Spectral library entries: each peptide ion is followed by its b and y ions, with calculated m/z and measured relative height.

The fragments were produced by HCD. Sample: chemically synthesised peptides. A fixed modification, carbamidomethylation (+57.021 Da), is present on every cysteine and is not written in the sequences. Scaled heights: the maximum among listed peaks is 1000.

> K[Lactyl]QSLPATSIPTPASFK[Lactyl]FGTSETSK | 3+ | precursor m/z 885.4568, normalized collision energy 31
147.1128|426[y1]  168.0999|13[y3(2+)]
234.1448|37[y2]  276.1372|37[y5(2+)]
313.6790|69[b5(2+)]  329.1819|284[b2]
335.1925|219[y3]  349.1976|212[b6(2+)]
399.7214|87[b7(2+)]  416.2140|119[b3]
528.7640|99[y9(2+)]  529.2980|294[b4]
602.2982|184[y10(2+)]  626.3508|70[b5]
652.3148|71[y6]  697.3879|44[b6]
709.3363|340[y7]  729.8592|1000[y13(2+)]
828.9094|103[y15(2+)]  856.4047|158[y8]
1056.5208|78[y9]  1163.5942|199[y22(2+)]
1203.5892|123[y10]  1227.6235|19[y23(2+)]
1290.6212|211[y11]  1458.7111|256[y13]
1656.8115|96[y15]

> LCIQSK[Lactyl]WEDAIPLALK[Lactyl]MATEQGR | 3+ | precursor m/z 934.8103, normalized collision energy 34
175.1190|966[y1]  232.1404|176[y2]
661.3264|526[y6]  693.8741|319[y12(2+)]
708.8450|248[b11(2+)]  992.4830|293[y8]
1105.5670|243[y9]  1176.6041|449[y10]
1386.7410|1000[y12]

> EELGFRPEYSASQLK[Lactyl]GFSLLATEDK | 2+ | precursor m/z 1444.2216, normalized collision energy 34
147.1128|209[y1]  259.0925|179[b2]
262.1397|618[y2]  391.1823|184[y3]
492.2300|876[y4]  563.2672|1000[y5]
676.3512|632[y6]  732.3675|270[b6]
876.4673|443[y8]  958.4629|228[b8]
1023.5357|142[y9]  1080.5571|348[y10]
1280.6732|188[y11]  1366.6273|189[b12]
1393.7573|195[y12]  1494.6859|305[b13]
1607.7700|596[b14]  1807.8861|250[b15]

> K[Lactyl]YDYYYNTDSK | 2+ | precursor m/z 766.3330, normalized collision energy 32
147.1128|194[y1]  234.1448|516[y2]
349.1718|192[y3]  364.1867|495[b2]
450.2195|277[y4]  479.2137|1000[b3]
541.7269|11[b7(2+)]  564.2624|404[y5]
642.2770|131[b4]  666.2750|11[y10(2+)]
727.3257|577[y6]  805.3403|42[b5]
890.3890|419[y7]  1053.4524|501[y8]
1168.4794|821[y9]  1331.5426|278[y10]

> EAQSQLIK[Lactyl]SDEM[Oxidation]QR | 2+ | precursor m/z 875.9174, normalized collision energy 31
175.1190|801[y1]  201.0870|49[b2]
329.1456|320[b3]  416.1776|175[b4]
450.2129|168[y3]  544.2361|175[b5]
579.2555|283[y4]  657.3203|175[b6]
668.3323|55[y10(2+)]  694.2825|419[y5]
770.4043|114[b7]  781.3145|983[y6]
981.4306|1000[y7]  1094.5146|916[y8]
1207.5988|556[y9]  1335.6573|60[y10]
1422.6893|152[y11]

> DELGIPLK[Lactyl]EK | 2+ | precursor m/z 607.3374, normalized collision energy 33
147.1128|78[y1]  245.0768|418[b2]
276.1554|39[y2]  343.7078|44[y5(2+)]
358.1609|90[b3]  415.1823|281[b4]
476.2715|180[y3]  589.3555|25[y4]
686.4083|1000[y5]  799.4924|41[y6]
856.5139|292[y7]  969.5979|82[y8]

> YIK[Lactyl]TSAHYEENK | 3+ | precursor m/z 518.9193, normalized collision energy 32
147.1128|246[y1]  260.1241|34[y4(2+)]
261.1557|289[y2]  277.1547|144[b2]
341.6558|10[y5(2+)]  390.1983|71[y3]
410.1852|130[y6(2+)]  437.2269|54[b7(2+)]
445.7038|60[y7(2+)]  477.2708|106[b3]
489.2198|56[y8(2+)]  518.7585|142[b8(2+)]
539.7437|305[y9(2+)]  578.3184|11[b4]
583.2798|9[b9(2+)]  639.8017|1000[y10(2+)]
647.8011|8[b10(2+)]  682.3043|278[y5]
696.3437|149[y11(2+)]  736.3876|26[b6]
819.3632|164[y6]  873.4465|12[b7]
890.4003|123[y7]  977.4323|217[y8]
1078.4800|144[y9]  1165.5524|1[b9]
1278.5961|14[y10]  1294.5950|7[b10]

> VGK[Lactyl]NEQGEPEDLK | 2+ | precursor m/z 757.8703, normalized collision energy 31
147.1128|602[y1]  157.0972|583[b2]
260.1969|433[y2]  357.2133|729[b3]
375.2238|119[y3]  394.1953|73[y7(2+)]
471.2562|145[b4]  600.2988|96[b5]
601.3192|1000[y5]  708.3361|23[y12(2+)]
728.3574|65[b6]  730.3618|165[y6]
787.3832|435[y7]  914.4214|24[b8]
915.4418|238[y8]  1044.4844|167[y9]
1140.5167|36[b10]  1158.5273|383[y10]
1358.6434|17[y11]  1415.6649|20[y12]

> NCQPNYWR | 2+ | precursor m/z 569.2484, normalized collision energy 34
175.1190|178[y1]  275.0808|192[b2]
361.1983|93[y2]  368.1823|30[y5(2+)]
403.1394|68[b3]  524.2616|48[y3]
638.3045|182[y4]  735.3573|1000[y5]
863.4158|232[y6]  1023.4465|19[y7]